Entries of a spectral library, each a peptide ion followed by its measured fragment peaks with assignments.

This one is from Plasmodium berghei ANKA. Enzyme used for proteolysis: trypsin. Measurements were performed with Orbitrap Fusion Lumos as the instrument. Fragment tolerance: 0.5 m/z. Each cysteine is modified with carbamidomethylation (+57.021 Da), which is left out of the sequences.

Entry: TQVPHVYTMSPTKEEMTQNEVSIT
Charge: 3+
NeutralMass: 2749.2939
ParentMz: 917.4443
mz_array: [171.07, 173.12, 187.14, 195.14, 199.14, 201.15, 202.18, 207.17, 211.14, 212.14, 215.19, 216.17, 226.11, 230.09, 231.10, 235.19, 237.13, 243.13, 244.09, 282.07, 291.16, 298.12, 302.18, 327.18, 329.21, 334.21, 343.16, 344.17, 355.11, 372.16, 438.28, 454.44, 469.30, 473.14, 491.23, 497.17, 563.25, 564.25, 580.34, 598.23, 634.26, 662.39, 663.29, 716.25, 729.30, 750.63, 755.42, 777.76, 791.34, 798.32, 799.36, 800.39, 803.23, 816.36, 817.35, 818.31, 825.38, 826.34, 844.46, 864.64, 865.47, 881.29, 899.39, 904.35, 908.35, 921.51, 926.42, 927.38, 930.54, 931.51, 938.23, 945.56, 958.60, 972.50, 981.10, 993.70, 1002.70, 1014.45, 1027.56, 1031.37, 1036.47, 1039.55, 1044.75, 1045.49, 1057.50, 1058.43, 1059.44, 1102.38, 1126.48, 1127.46, 1144.54, 1145.53, 1146.46, 1166.68, 1188.56, 1241.53, 1324.60, 1342.54, 1343.61, 1400.63]
intensity_array: [9, 33, 10, 13, 9, 15, 8, 12, 7, 8, 18, 13, 16, 100, 13, 58, 10, 9, 18, 8, 9, 9, 15, 12, 23, 21, 7, 7, 9, 8, 7, 10, 7, 15, 8, 10, 24, 9, 12, 9, 15, 31, 14, 11, 11, 7, 7, 9, 7, 13, 11, 8, 8, 25, 19, 7, 18, 10, 7, 12, 14, 8, 11, 7, 14, 11, 16, 8, 11, 9, 10, 9, 7, 10, 15, 8, 15, 9, 8, 7, 7, 9, 9, 12, 17, 14, 8, 14, 16, 10, 38, 16, 10, 14, 10, 8, 9, 10, 9, 9]
annotation: [null, null, null, null, null, null, null, null, null, "b2-H2O", null, null, null, "b2", null, null, null, null, null, "b5^2+", null, null, "y3-H2O", null, "b3", null, null, null, null, null, null, null, null, null, null, null, "b5", "b5 M+1", null, null, null, "b6 or y6", null, null, null, null, "y13^2+", null, "b14-H2O^2+", null, null, null, null, null, null, null, "b7", "b7 M+1", null, null, null, null, null, null, null, "b16-H2O^2+", "b8", "b8 M+1", "b16^2+", null, null, null, null, null, "b17^2+", null, null, null, null, null, null, null, null, null, "b9", "b9 M+1", null, null, "b10-H2O", null, "b10", "b10 M+1", null, "b20^2+", null, "b11", null, "b12", "b12 M+1", null]
Estimated confidence: 90%